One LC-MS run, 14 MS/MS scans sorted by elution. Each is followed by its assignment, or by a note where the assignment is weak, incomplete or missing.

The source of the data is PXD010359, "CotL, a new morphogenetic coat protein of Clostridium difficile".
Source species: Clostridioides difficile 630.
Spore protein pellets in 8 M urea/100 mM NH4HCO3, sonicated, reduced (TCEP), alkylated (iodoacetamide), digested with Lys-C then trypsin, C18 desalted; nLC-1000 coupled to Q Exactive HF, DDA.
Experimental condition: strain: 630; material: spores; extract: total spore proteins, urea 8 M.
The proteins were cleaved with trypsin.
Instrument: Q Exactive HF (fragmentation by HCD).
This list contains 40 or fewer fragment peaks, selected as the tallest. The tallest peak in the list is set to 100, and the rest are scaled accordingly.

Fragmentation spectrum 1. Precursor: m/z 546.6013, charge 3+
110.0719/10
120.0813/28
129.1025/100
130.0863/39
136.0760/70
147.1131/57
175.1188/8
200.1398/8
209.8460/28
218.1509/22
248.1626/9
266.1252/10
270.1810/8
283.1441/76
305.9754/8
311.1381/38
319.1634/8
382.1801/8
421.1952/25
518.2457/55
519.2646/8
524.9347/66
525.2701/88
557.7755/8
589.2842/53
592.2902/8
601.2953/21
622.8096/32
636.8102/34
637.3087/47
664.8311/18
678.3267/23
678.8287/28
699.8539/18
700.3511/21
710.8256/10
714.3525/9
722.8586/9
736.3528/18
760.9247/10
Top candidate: RDAGMRVAQESAM[+15.9949]AK picked at isotope +1, probable
Fragment matches: 129.1025 is y1-H2O | 130.0863 is y1-NH3 | 147.1131 is y1 | 200.1398 is y2-H2O | 218.1509 is y2 | 266.1252 is b5^2 | 382.1801 is b4-H2O | 524.9347 is precursor-CH4SO^3 | 525.2701 is precursor-CH4SO^3 M+1 | 557.7755 is b10^2 | 592.2902 is b11-H2O^2 | 601.2953 is b11^2 | 636.8102 is b12^2 | 637.3087 is b12^2 M+1

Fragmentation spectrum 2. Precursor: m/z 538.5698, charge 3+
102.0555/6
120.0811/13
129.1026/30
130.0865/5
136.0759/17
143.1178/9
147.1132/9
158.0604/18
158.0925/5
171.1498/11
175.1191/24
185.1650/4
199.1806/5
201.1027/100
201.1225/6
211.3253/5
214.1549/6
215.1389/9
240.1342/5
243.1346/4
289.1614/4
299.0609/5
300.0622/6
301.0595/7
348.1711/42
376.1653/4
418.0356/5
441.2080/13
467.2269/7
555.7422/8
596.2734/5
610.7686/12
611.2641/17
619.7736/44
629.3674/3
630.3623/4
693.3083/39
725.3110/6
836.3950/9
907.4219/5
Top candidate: [+42.0106]-WFQNDREEYER, probable
Fragment matches: 102.0555 is immonium E | 120.0811 is immonium F | 136.0759 is immonium Y | 158.0925 is y1-NH3 | 175.1191 is y1 | 201.1027 is a1 | 348.1711 is a2 | 376.1653 is b2 | 441.2080 is y6^2 | 467.2269 is y3 | 555.7422 is y8^2 | 596.2734 is y4 | 610.7686 is y9-H2O^2 | 611.2641 is y9-NH3^2 | 619.7736 is y9^2 | 693.3083 is y10^2 | 725.3110 is y5

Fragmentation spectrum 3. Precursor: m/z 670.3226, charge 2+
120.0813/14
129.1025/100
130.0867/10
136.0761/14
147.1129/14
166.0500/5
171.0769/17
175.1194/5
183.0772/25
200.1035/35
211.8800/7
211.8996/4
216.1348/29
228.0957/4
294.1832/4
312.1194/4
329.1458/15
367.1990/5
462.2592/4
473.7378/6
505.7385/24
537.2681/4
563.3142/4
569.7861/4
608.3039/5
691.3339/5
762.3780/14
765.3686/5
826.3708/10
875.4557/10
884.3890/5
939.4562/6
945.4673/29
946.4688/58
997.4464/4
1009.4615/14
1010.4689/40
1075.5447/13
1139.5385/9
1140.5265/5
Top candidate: AQEALAM[+15.9949]ANEFK picked at isotope +1, confident
Fragment matches: 120.0813 is immonium F | 129.1025 is y1-H2O | 130.0867 is y1-NH3 | 147.1129 is y1 | 183.0772 is b2-NH3 | 200.1035 is b2 | 294.1832 is y2 | 312.1194 is b3-NH3 | 329.1458 is b3 | 537.2681 is y4 | 608.3039 is y5 | 762.3780 is y7-CH4SO | 826.3708 is y7 | 939.4562 is y8 | 1075.5447 is y10-CH4SO | 1139.5385 is y10

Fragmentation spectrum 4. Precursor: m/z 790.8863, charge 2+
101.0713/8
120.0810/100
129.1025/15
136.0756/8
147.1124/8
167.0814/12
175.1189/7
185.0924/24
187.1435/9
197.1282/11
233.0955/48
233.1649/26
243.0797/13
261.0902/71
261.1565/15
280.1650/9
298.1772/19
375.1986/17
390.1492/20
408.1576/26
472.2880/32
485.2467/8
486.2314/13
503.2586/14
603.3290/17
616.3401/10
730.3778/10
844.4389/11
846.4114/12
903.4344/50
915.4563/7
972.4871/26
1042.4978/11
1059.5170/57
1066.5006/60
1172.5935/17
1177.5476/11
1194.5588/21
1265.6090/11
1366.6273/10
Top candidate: EMFISGANNLQNNK picked at isotope +1, probable
Fragment matches: 101.0713 is immonium Q | 120.0810 is immonium F | 129.1025 is y1-H2O | 147.1124 is y1 | 233.0955 is a2 | 243.0797 is b2-H2O | 261.0902 is b2 | 261.1565 is y2 | 375.1986 is y3 | 390.1492 is b3-H2O | 408.1576 is b3 | 485.2467 is y4-H2O | 486.2314 is y4-NH3 | 503.2586 is y4 | 616.3401 is y5 | 730.3778 is y6 | 844.4389 is y7 | 915.4563 is y8 | 972.4871 is y9 | 1042.4978 is y10-NH3 | 1059.5170 is y10 | 1172.5935 is y11

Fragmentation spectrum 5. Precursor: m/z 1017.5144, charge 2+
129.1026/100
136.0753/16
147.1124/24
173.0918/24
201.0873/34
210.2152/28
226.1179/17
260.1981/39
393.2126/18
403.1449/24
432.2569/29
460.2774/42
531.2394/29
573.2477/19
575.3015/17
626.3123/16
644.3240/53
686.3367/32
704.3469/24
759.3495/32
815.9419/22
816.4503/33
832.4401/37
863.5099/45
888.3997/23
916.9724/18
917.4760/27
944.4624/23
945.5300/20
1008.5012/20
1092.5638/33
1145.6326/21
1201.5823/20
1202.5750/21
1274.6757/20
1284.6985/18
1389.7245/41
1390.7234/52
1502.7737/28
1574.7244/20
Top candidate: AESDKIDESLLKEDAEIK picked at isotope +1, confident
Fragment matches: 129.1026 is y1-H2O | 147.1124 is y1 | 173.0918 is a2 | 201.0873 is b2 | 260.1981 is y2 | 403.1449 is b4 | 460.2774 is y4 | 531.2394 is b5 | 575.3015 is y5 | 626.3123 is b6-H2O | 644.3240 is b6 | 686.3367 is y6-H2O | 704.3469 is y6 | 759.3495 is b7 | 815.9419 is y14^2 | 816.4503 is y14^2 M+1 | 832.4401 is y7 | 888.3997 is b8 | 916.9724 is y16^2 | 917.4760 is y16^2 M+1 | 945.5300 is y8 | 1008.5012 is precursor-NH3^2 | 1145.6326 is y10 | 1201.5823 is b11 | 1274.6757 is y11 | 1389.7245 is y12 | 1390.7234 is y12 M+1 | 1502.7737 is y13

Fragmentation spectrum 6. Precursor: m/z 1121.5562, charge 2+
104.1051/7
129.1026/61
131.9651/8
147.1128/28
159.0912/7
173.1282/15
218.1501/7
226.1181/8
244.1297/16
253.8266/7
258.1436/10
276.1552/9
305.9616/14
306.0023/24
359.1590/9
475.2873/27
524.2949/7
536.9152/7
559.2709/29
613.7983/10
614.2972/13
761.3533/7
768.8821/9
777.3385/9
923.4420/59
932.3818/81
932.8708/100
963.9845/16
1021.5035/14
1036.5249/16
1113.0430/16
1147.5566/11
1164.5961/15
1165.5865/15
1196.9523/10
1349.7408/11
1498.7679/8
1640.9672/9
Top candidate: TVDKDGYNAIQIGFEDAKEK picked at isotope +1, probable
Fragment matches: 129.1026 is y1-H2O | 147.1128 is y1 | 173.1282 is a2 | 258.1436 is y2-H2O | 276.1552 is y2 | 475.2873 is y4 | 559.2709 is b5 | 761.3533 is b7-H2O | 923.4420 is y8 | 1036.5249 is y9 | 1147.5566 is y10-NH3 | 1164.5961 is y10

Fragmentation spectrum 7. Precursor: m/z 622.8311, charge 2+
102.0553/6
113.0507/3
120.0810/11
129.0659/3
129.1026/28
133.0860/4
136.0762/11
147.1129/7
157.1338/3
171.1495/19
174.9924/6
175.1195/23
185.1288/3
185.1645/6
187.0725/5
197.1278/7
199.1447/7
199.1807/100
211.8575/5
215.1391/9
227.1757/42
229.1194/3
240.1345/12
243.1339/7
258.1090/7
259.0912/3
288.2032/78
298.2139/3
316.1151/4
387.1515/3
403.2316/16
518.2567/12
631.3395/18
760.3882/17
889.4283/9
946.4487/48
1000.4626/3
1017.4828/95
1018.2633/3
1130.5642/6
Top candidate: LLAGEEIDDIR picked at isotope +1, confident
Fragment matches: 102.0553 is immonium E | 129.0659 is internal AG | 157.1338 is internal LA-CO | 175.1195 is y1 | 185.1288 is internal LA | 187.0725 is internal GE | 199.1807 is a2 | 215.1391 is internal EI-CO | 227.1757 is b2 | 229.1194 is internal ID | 243.1339 is internal EI | 258.1090 is internal AGE | 259.0912 is internal EE | 288.2032 is y2 | 298.2139 is b3 | 316.1151 is internal GEE | 387.1515 is internal AGEE | 403.2316 is y3 | 518.2567 is y4 | 631.3395 is y5 | 760.3882 is y6 | 889.4283 is y7 | 946.4487 is y8 | 1000.4626 is y9-NH3 | 1017.4828 is y9 | 1130.5642 is y10

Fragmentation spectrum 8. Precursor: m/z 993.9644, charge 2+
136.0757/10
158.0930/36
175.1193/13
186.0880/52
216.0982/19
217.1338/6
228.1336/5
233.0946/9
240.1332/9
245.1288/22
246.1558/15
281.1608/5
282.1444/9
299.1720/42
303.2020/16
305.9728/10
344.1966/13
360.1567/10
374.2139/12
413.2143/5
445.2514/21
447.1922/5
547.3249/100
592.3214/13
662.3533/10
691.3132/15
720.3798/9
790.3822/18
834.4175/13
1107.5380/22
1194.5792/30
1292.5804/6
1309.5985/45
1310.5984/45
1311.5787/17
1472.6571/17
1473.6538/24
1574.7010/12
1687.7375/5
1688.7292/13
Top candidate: NAINTYN[+0.9840]SLC[+57.0215]NQFAQAR picked at isotope +1, probable
Fragment matches: 136.0757 is immonium Y | 158.0930 is a2 | 175.1193 is y1 | 186.0880 is b2 | 216.0982 is internal NT | 228.1336 is internal IN | 246.1558 is y2 | 281.1608 is b3-H2O | 282.1444 is b3-NH3 | 299.1720 is b3 | 374.2139 is y3 | 413.2143 is b4 | 445.2514 is y4 | 592.3214 is y5 | 720.3798 is y6 | 834.4175 is y7 | 1107.5380 is y9 | 1194.5792 is y10 | 1292.5804 is y11-NH3 | 1309.5985 is y11 | 1310.5984 is y11 M+1 | 1472.6571 is y12 | 1473.6538 is y12 M+1 | 1687.7375 is y14 | 1688.7292 is y14 M+1

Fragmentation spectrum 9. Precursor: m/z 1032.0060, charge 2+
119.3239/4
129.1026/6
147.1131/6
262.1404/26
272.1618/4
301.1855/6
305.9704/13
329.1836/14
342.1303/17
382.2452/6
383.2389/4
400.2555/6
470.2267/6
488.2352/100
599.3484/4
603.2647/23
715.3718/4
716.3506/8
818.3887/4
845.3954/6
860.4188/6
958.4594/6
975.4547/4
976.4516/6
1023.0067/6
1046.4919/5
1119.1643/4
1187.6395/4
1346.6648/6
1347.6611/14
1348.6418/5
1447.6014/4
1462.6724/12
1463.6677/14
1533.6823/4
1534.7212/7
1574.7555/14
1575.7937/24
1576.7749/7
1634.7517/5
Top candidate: VGTGLTADC[+57.0215]TKLEIDPEDK picked at isotope +1, confident
Fragment matches: 129.1026 is a2 | 147.1131 is y1 | 262.1404 is y2 | 272.1618 is internal TGL | 329.1836 is internal GTGL | 342.1303 is internal DPE | 470.2267 is y4-H2O | 488.2352 is y4 | 603.2647 is y5 | 715.3718 is b8 | 716.3506 is y6 | 845.3954 is y7 | 958.4594 is y8 | 976.4516 is b10 | 1023.0067 is precursor-NH3^2 | 1346.6648 is b13 | 1347.6611 is y11 | 1462.6724 is y12 | 1463.6677 is y12 M+1 | 1533.6823 is y13 | 1574.7555 is b15 | 1634.7517 is y14

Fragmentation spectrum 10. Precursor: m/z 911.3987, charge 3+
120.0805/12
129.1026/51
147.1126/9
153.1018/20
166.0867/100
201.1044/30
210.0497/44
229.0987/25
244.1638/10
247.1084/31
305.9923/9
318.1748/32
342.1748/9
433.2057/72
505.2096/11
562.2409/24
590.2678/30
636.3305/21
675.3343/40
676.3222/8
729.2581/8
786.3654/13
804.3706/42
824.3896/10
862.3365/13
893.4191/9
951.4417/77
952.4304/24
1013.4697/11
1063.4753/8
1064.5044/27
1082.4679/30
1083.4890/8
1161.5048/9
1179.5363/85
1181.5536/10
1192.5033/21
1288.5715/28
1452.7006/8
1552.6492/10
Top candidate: VM[+15.9949]GGTFKSPASDDENPMFELEN[+0.9840]GNK picked at isotope +1, possible
Fragment matches: 120.0805 is immonium F | 129.1026 is y1-H2O | 147.1126 is y1 | 229.0987 is b2-H2O | 247.1084 is b2 | 318.1748 is y3 | 433.2057 is y4 | 505.2096 is internal PMFE | 562.2409 is y5 | 590.2678 is y10^2 | 675.3343 is y6 | 786.3654 is y7-H2O | 804.3706 is y7 | 824.3896 is b8 | 951.4417 is y8 | 1082.4679 is y9 | 1161.5048 is y10-H2O | 1179.5363 is y10 | 1552.6492 is b15

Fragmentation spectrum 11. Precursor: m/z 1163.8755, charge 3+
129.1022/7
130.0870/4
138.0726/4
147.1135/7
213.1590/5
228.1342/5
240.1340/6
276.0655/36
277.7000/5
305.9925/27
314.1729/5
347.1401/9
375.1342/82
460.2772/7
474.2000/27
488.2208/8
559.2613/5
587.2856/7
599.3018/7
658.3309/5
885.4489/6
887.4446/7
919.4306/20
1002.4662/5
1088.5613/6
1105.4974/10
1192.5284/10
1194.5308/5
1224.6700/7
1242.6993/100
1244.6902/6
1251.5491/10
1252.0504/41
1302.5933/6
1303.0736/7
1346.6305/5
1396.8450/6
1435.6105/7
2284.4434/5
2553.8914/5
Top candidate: C[+57.0215]DVVLAQVTPPDEHGYC[+57.0215]SLGTSVDYTYEAIK picked at isotope +2, probable
Fragment matches: 129.1022 is y1-H2O | 130.0870 is y1-NH3 | 147.1135 is y1 | 213.1590 is internal VL | 228.1342 is internal QV | 276.0655 is b2 | 314.1729 is internal DVV | 347.1401 is a3 | 375.1342 is b3 | 460.2772 is y4 | 474.2000 is b4 | 587.2856 is b5 | 658.3309 is b6 | 885.4489 is b8 | 887.4446 is y7 | 1002.4662 is y8 | 1194.5308 is y21-NH3^2 | 1251.5491 is y22^2 | 1252.0504 is y22^2 M+1 | 1346.6305 is y12

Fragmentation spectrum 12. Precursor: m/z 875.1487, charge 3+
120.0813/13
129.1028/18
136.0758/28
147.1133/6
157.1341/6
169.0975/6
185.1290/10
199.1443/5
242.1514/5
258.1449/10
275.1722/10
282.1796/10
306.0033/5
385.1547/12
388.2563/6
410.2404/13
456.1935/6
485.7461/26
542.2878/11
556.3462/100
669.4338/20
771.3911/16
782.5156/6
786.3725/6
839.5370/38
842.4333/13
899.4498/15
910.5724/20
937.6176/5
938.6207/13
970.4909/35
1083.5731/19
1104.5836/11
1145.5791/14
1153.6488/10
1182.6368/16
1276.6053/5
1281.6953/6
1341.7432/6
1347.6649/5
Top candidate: LADDKEVQAIVVSTDQAGLLPALQK picked at isotope +1, confident
Fragment matches: 129.1028 is y1-H2O | 147.1133 is y1 | 157.1341 is a2 | 169.0975 is internal PA | 185.1290 is b2 | 199.1443 is internal VV | 242.1514 is internal LQ | 258.1449 is y2-NH3 | 275.1722 is y2 | 282.1796 is internal LPA | 388.2563 is y3 | 410.2404 is internal PALQ | 485.7461 is b9^2 | 542.2878 is b10^2 | 556.3462 is y5 | 669.4338 is y6 | 771.3911 is b7 | 782.5156 is y7 | 839.5370 is y8 | 899.4498 is b8 | 910.5724 is y9 | 970.4909 is b9 | 1083.5731 is b10 | 1153.6488 is y11 | 1182.6368 is b11 | 1281.6953 is b12 | 1341.7432 is y13

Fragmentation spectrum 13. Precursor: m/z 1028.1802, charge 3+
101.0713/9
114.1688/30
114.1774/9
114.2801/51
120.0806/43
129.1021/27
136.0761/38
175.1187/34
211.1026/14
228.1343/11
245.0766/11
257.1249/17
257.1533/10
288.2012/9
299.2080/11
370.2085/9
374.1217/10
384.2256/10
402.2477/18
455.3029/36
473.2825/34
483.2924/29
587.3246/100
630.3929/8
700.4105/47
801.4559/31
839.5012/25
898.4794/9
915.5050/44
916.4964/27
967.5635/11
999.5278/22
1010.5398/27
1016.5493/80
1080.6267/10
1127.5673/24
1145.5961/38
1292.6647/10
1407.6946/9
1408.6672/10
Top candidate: LGGVGVISGVQIGYDEEDFETNTINANLR picked at isotope +2, confident
Fragment matches: 101.0713 is immonium Q | 120.0806 is immonium F | 136.0761 is immonium Y | 175.1187 is y1 | 228.1343 is b3 | 245.0766 is internal DE | 288.2012 is y2 | 374.1217 is internal DEE | 384.2256 is b5 | 402.2477 is y3 | 473.2825 is y4 | 483.2924 is b6 | 587.3246 is y5 | 700.4105 is y6 | 801.4559 is y7 | 839.5012 is b10 | 898.4794 is y8-NH3 | 915.5050 is y8 | 967.5635 is b11 | 999.5278 is y9-NH3 | 1016.5493 is y9 | 1080.6267 is b12 | 1127.5673 is y10-H2O | 1145.5961 is y10 | 1292.6647 is y11 | 1407.6946 is y12

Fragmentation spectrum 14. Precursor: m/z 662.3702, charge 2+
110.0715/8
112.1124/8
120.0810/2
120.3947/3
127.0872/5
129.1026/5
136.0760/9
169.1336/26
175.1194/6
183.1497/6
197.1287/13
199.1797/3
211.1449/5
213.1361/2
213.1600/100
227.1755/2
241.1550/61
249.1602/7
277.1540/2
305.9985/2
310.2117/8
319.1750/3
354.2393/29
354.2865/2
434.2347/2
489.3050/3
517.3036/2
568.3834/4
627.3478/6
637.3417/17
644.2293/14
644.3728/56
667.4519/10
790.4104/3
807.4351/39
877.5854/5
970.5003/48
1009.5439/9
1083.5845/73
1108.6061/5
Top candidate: [+26.0157]-TILYYPLTTGR, likely
Fragment matches: 136.0760 is immonium Y | 175.1194 is y1 | 183.1497 is internal PL-CO | 199.1797 is internal IL-CO | 211.1449 is internal PL | 213.1600 is a2 | 227.1755 is internal IL | 241.1550 is b2 | 249.1602 is internal LY-CO | 277.1540 is internal LY | 354.2393 is b3 | 434.2347 is y4 | 489.3050 is a4 | 517.3036 is b4 | 627.3478 is y6-NH3 | 644.3728 is y6 | 790.4104 is y7-NH3 | 807.4351 is y7 | 970.5003 is y8 | 1083.5845 is y9